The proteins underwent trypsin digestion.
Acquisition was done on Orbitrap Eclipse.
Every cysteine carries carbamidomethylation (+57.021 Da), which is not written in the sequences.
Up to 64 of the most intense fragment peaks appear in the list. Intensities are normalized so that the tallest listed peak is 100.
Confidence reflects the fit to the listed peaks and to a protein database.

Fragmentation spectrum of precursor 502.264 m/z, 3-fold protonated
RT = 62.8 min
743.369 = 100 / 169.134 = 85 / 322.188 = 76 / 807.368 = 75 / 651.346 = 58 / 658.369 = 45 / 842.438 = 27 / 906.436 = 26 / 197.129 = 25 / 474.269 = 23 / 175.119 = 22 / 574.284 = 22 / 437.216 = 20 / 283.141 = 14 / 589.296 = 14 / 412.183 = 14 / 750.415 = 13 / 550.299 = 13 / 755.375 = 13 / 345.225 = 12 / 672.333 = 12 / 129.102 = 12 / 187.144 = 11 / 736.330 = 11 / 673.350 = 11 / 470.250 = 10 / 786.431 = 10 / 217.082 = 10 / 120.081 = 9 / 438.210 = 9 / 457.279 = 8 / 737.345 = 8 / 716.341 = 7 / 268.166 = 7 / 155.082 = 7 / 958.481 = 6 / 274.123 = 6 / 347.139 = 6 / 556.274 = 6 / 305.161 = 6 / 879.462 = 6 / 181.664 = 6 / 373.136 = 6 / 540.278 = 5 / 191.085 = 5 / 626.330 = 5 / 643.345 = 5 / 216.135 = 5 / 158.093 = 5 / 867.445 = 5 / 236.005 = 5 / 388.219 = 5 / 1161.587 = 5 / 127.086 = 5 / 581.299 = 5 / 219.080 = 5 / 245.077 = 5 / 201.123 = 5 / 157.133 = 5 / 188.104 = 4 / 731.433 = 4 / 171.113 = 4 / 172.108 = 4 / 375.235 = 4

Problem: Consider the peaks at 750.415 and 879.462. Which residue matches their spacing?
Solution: Here the gap is 129.047, a match for glutamate (E) with its residue mass of 129.043.

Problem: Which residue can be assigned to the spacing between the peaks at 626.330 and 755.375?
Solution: The gap is 129.045, which matches glutamate (E), residue mass 129.043.

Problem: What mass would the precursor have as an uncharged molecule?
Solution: Mass (neutral) 1503.770 Da, computed as (m/z − 1.00728) × 3.

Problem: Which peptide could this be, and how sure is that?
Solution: NTKPGQEVTIDFR (99%)

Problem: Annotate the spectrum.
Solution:
175.119 → y1 +R
322.188 → y2 +F
437.216 → y3 +D
550.299 → y4 +I
651.346 → y5 +T
750.415 → y6 +V
879.462 → y7 +E
1161.587 → y10 +PGQ
581.299 → y10++
626.330 → b6
755.375 → b7 +E
158.093 → y1-NH3
305.161 → y2-NH3
188.104 → a2
283.141 → int PGQ
412.183 → int PGQE
120.081 → F immonium

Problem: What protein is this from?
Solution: endopeptidase La (Rv3194c, O53340), residues 177 to 189.

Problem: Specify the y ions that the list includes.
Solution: y1, y2, y3, y4, y5, y6, y7 and y10.